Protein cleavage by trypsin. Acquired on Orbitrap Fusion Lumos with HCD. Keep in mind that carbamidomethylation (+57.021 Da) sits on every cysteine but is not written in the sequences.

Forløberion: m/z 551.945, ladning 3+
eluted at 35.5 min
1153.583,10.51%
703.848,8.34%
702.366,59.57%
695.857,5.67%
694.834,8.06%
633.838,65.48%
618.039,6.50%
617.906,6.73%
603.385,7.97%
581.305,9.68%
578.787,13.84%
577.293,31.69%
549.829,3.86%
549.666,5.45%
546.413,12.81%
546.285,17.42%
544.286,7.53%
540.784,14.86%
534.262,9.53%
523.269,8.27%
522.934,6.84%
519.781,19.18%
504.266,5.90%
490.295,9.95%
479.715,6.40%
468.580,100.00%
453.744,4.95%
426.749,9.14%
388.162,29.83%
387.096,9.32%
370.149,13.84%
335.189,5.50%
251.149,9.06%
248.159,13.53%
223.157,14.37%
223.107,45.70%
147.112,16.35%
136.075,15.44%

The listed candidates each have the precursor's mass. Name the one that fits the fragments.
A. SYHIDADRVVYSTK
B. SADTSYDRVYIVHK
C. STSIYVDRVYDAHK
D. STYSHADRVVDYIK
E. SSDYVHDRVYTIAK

Selected: A, SYHIDADRVVYSTK.

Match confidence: confident, 99%
Fragment ions: 147.112 = y(1), 248.159 = y(2), 335.189 = y(3), 426.749 = y(7)^2, 519.781 = y(9)^2, 1153.583 = y(10), 577.293 = y(10)^2, 633.838 = y(11)^2, 702.366 = y(12)^2, 468.580 = y(12)^3, 522.934 = y(13)^3, 388.162 = b(3), 479.715 = b(8)^2, 578.787 = b(10)^2, 370.149 = b(3)-18, 694.834 = b(12)-18^2, 223.107 = a(2), 223.157 = HI-28 internal, 251.149 = HI internal, 136.075 = Imm-Y, 523.269 = y(13)^3 13C